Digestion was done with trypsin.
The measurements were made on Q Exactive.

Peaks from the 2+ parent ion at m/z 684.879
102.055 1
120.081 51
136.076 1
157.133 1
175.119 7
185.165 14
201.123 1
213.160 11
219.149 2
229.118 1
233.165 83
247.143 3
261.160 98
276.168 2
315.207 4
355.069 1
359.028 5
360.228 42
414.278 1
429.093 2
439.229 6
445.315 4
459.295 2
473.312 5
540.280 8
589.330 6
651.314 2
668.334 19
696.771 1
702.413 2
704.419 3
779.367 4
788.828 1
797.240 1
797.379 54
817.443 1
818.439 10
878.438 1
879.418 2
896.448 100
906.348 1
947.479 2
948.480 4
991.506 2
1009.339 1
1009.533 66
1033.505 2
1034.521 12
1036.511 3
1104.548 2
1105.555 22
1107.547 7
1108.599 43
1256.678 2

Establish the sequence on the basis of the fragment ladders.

The neutral mass calculated from the precursor m/z 684.879 and charge 2+ is 1367.743 Da.

From the C-terminus, the y series, with water plus one proton (19.018) as its origin:
y1 175.119: +156.101 = R
y2 276.168: +101.049 = T
y3 439.229: +163.061 = Y
y4 540.280: +101.051 = T
y5 668.334: +128.054 = Q
y6 797.379: +129.045 = E
y7 896.448: +99.069 = V
y8 1009.533: +113.085 = L/I
y9 1108.599: +99.066 = V
From the last y ion to the whole peptide (MH+): 260.15 = possibly F + L/I (order not shown)

b series from the N-terminal end, starting value H+ (1.007):
b2 261.160: +260.153 = possibly F + L/I (order not shown)
b3 360.228: +99.068 = V
b4 473.312: +113.084 = L/I

Putting the steps together: <260.153>VLVEQTYTR. This is not a full sequence. Any L could be I.

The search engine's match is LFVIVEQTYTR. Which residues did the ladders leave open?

- LF: calculated 260.152, observed 260.153
Total: 1367.745 Da calculated, 1367.743 Da from the precursor.

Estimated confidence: near certain, 99%
What each peak is:
175.12 y1
276.17 y2
439.23 y3
540.28 y4
668.33 y5
797.38 y6
896.45 y7
1009.53 y8
1108.60 y9
261.16 b2
360.23 b3
473.31 b4
651.31 y5-NH3
779.37 y6-H2O
878.44 y7-H2O
879.42 y7-NH3
233.17 a2
445.32 a4
185.17 int(VI-CO)
201.12 int(VE-CO)
213.16 int(VI)
219.15 int(FV-CO)
229.12 int(VE)
247.14 int(FV)
459.30 int(FVIV)
102.06 Imm-E
120.08 Imm-F
136.08 Imm-Y